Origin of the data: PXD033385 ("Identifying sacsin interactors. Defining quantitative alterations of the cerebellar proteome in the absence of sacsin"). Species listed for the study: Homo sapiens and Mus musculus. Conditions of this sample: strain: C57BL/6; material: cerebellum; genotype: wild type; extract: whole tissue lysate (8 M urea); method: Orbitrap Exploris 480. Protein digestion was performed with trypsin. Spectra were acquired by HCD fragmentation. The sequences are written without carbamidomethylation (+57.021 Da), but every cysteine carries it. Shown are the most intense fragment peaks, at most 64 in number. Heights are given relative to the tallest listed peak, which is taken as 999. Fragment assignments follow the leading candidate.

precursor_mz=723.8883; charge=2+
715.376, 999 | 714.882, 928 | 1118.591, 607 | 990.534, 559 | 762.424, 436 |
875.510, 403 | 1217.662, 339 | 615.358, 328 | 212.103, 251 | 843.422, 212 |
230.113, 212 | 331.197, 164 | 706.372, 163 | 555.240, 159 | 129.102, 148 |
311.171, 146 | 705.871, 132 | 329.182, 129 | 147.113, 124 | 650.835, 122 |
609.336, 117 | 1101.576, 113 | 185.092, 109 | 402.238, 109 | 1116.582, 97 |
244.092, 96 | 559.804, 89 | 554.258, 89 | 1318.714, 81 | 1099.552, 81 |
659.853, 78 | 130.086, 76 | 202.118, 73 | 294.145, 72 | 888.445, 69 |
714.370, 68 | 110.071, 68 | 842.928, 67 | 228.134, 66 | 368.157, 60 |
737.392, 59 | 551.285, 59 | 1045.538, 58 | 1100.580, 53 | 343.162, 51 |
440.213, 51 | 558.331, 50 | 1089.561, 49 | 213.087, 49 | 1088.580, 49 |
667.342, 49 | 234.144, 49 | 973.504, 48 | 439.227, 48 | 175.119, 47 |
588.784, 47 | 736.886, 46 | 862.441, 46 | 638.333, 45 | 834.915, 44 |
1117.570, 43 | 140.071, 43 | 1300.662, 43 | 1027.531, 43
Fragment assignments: y1-H2O 129.102, y1-NH3 130.086, y1 147.113, internal-PS 185.092, a2 202.118, b2-H2O 212.103, b2-NH3 213.087, internal-VQ 228.134, b2 230.113, y2 234.144, internal-QD 244.092, b3-H2O 311.171, b3 329.182, y3 331.197, internal-VQD 343.162, y4 402.238, b4-H2O 439.227, b4-NH3 440.213, y10-NH3++ 551.285, b5-H2O 554.258, b5-NH3 555.240, y5 558.331, y10++ 559.804, y11++ 609.336, y6 615.358, b12++ 650.835, y12++ 659.853, b6-H2O 667.342, prec-H2O++ 714.882, prec-NH3++ 715.376, y7 762.424, y8 875.510, y9-NH3 973.504, y9 990.534, b9-H2O 1027.531, b9 1045.538, a10 1088.580, b10-NH3 1099.552, y10-H2O 1100.580, y10-NH3 1101.576, b10 1116.582, y10 1118.591, y11 1217.662, b12 1300.662, y12 1318.714
What it could be:
* QTVQDLFGRAPSK: secure
Mods: none; Chemical formula: C63H103N19O20; Calculated monoisotopic mass: 1445.7627 Da; Cleavages seen: 12 of 12; Termini: one end was not made by the enzyme; Stretches of unproven order: none